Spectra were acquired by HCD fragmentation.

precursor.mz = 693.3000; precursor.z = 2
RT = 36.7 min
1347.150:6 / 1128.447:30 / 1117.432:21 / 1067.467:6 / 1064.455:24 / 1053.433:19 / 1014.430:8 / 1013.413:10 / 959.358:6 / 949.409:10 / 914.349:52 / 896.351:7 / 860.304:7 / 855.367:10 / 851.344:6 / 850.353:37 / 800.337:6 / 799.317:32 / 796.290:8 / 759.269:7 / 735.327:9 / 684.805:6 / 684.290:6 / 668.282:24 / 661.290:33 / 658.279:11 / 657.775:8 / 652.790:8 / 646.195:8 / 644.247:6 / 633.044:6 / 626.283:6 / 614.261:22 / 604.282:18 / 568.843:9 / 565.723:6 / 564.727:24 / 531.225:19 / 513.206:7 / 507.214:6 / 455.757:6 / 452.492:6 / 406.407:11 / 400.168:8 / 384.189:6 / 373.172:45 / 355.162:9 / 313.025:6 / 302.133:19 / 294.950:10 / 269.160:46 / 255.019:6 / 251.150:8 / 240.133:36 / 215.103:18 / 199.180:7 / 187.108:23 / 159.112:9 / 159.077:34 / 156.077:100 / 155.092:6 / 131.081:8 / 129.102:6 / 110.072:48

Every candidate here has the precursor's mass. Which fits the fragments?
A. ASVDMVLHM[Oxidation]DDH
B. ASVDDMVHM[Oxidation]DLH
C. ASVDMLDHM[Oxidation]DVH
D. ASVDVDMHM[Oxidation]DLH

Answer: D

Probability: 0.90
Peak identities: 156.077 y(1), 269.160 y(2), 384.189 y(3), 531.225 y(4), 668.282 y(5), 799.317 y(6), 400.168 y(6)^2, 914.349 y(7), 1013.413 y(8), 507.214 y(8)^2, 1128.447 y(9), 564.727 y(9)^2, 614.261 y(10)^2, 657.775 y(11)^2, 159.077 b(2), 373.172 b(4), 855.367 b(8), 1117.432 b(10), 251.150 y(2)-H2O, 604.282 y(5)-CH4SO, 735.327 y(6)-CH4SO, 850.353 y(7)-CH4SO, 240.133 b(3)-H2O, 355.162 b(4)-H2O, 1053.433 b(10)-CH4SO, 131.081 a(2), 684.290 parent-H2O^2, 159.112 internal-SV-CO, 187.108 internal-SV, 215.103 internal-VD, 302.133 internal-SVD, 110.072 imm H, 658.279 y(11)^2 13C